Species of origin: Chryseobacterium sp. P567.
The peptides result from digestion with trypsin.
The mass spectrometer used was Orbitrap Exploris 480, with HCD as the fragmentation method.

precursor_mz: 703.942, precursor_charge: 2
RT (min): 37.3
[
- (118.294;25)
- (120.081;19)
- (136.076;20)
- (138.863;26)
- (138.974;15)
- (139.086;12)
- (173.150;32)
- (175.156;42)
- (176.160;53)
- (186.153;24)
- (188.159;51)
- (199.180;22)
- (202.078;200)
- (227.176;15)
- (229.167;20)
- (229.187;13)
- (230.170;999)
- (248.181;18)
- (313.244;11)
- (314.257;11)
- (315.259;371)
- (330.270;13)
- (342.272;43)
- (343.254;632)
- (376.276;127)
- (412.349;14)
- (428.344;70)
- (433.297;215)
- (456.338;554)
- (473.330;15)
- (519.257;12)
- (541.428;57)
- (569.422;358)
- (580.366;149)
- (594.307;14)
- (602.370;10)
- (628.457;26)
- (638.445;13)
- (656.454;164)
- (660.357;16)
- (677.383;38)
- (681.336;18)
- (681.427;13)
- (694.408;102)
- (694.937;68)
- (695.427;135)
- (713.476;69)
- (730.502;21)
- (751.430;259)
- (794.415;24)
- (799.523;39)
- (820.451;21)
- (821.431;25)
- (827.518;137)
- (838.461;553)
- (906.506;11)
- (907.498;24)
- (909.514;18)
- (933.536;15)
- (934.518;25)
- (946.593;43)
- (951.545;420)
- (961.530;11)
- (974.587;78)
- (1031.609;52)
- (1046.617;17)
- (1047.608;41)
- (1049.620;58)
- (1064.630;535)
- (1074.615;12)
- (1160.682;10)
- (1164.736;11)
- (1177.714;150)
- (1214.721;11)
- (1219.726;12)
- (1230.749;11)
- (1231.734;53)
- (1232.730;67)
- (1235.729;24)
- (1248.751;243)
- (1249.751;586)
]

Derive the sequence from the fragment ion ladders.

Taking the precursor at m/z 703.942 with its charge of 2+, we get a neutral mass of 1405.869 Da.

Start at 19.018 (water plus a proton) and follow the y series from the C-terminus:
y1 376.276: +357.258 = K(+229.16)
y2 433.297: +57.021 = G
y3 580.366: +147.069 = F
y4 694.408: +114.042 = N
y5 751.430: +57.022 = G
y6 838.461: +87.031 = S
y7 951.545: +113.084 = L/I
y8 1064.630: +113.085 = L/I
From the end of the y ladder to the whole peptide (MH+): 342.25 = L/I with the terminal +229.16

b series, reading in from the N-terminus, initial value a proton (1.007):
b1 343.254: +342.247 = L/I with the terminal +229.16
b2 456.338: +113.084 = L/I
b3 569.422: +113.084 = L/I
b4 656.454: +87.032 = S
b5 713.476: +57.022 = G
b6 827.518: +114.042 = N
b7 974.587: +147.069 = F
b8 1031.609: +57.022 = G
Interval from the last b ion to the full peptide (MH+ less H2O): 357.26 = K(+229.16)

The matching peptide is (tmt)-ILLSGNFGK(tmt); 1405.870 Da is its calculated mass. Telling L from I takes more than these masses.

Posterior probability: 0.99
Matched peaks:
230.170 → cleaved tag
343.254 → b1
456.338 → b2
838.461 → y6
1064.630 → y8
951.545 → y7
315.259 → a1
569.422 → b3
751.430 → y5
433.297 → y2
656.454 → b4
580.366 → y3
827.518 → b6
695.427 → p-NH3++
376.276 → y1
694.408 → y4
974.587 → b7
428.344 → a2
713.476 → b5
694.937 → p-H2O++
541.428 → a3
1031.609 → b8
946.593 → a7
1047.608 → y8-NH3
799.523 → a6
677.383 → y4-NH3
628.457 → a4
821.431 → y6-NH3
934.518 → y7-NH3
199.180 → internal LL-CO
820.451 → y6-H2O
120.081 → imm(F)
1046.617 → y8-H2O
227.176 → internal LL
933.536 → y7-H2O
638.445 → b4-H2O